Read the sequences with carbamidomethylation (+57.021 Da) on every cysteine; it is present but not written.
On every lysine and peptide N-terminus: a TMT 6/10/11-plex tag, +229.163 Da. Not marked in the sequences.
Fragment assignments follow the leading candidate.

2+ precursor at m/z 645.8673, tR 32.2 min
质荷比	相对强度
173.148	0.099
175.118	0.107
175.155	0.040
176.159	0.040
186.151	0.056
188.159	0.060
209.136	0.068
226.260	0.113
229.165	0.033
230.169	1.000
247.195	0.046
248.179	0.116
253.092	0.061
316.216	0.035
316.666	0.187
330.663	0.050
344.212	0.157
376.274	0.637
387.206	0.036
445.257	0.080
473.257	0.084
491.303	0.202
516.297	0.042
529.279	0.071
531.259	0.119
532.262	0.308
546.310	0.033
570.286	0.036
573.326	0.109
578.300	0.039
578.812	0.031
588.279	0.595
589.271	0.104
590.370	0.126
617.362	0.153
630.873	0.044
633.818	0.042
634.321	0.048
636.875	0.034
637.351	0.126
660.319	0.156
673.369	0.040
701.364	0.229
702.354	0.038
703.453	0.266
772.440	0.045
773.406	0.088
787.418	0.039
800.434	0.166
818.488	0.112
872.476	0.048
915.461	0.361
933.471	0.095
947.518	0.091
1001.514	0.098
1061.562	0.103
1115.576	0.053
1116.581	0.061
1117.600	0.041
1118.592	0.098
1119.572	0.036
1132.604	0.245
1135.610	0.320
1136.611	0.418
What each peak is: 376.274 [y1] | 491.303 [y2] | 590.370 [y3] | 703.453 [y4] | 818.488 [y5] | 947.518 [y6] | 344.212 [b1] | 473.257 [b2] | 588.279 [b3] | 701.364 [b4] | 800.434 [b5] | 915.461 [b6] | 316.216 [a1] | 445.257 [a2] | 673.369 [a4] | 772.440 [a5] | 637.351 [precursor-NH3++] | 230.169 [tag ion]
Ranking:
1) NEDLVDK | 99%
Modifications: only the fixed ones
Bond coverage: 6 of 6
Protein match: Ubiquitin thioesterase otulin (OTULIN, Q96BN8)
Position in protein: 181-187
Measured neutral mass: 1289.720 Da

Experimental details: The sample was prepared from Homo sapiens. Conditions of this sample: strain: SaOS-2; material: osteosarcoma cells; tmt mix: MST4 overexpression and empty vector control, three replicates each. The digesting enzyme was trypsin. MS/MS on Orbitrap Fusion, fragmentation by HCD.